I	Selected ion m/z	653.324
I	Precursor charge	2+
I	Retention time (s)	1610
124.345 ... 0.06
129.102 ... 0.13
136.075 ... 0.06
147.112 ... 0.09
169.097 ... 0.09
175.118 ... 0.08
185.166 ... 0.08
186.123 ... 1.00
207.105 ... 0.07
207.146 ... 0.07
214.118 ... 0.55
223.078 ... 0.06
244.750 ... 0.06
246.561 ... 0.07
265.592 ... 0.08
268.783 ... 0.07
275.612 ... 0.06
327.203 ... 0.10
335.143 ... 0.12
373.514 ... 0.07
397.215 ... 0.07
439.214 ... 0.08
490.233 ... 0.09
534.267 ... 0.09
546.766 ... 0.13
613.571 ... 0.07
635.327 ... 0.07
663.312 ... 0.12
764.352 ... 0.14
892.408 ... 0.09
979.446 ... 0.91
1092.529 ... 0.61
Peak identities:
* 147.112 = y1 +K
* 397.215 = y3 +SY
* 534.267 = y4 +H
* 663.312 = y5 +E
* 764.352 = y6 +T
* 892.408 = y7 +Q
* 979.446 = y8 +S
* 490.233 = y8++
* 1092.529 = y9 +I
* 546.766 = y9++
* 214.118 = b2 +NV
* 327.203 = b3 +I
* 129.102 = y1-H2O
* 186.123 = a2
* 136.075 = imm Y
Top hit: NVISQTEHSYK, probability 99%
Modified residues: none; Molecular formula: C56H88N16O20; Calculated monoisotopic mass: 1304.6361 Da; Matched intensity: 77%; Bond coverage: 8 of 10; Protein match: Exostosin-like 3 (EXTL3, O43909); Location: 133-143; Neutral mass: 1304.633 Da

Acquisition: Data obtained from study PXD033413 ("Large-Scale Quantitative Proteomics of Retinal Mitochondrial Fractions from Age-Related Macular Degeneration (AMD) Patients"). This sample is of Homo sapiens origin. Recorded for this sample: material: retinal pigment epithelium, organelle-enriched fraction; clinical group: no AMD (Minnesota Grading System stage 1). Protease used: trypsin. Instrument | Orbitrap Fusion Lumos.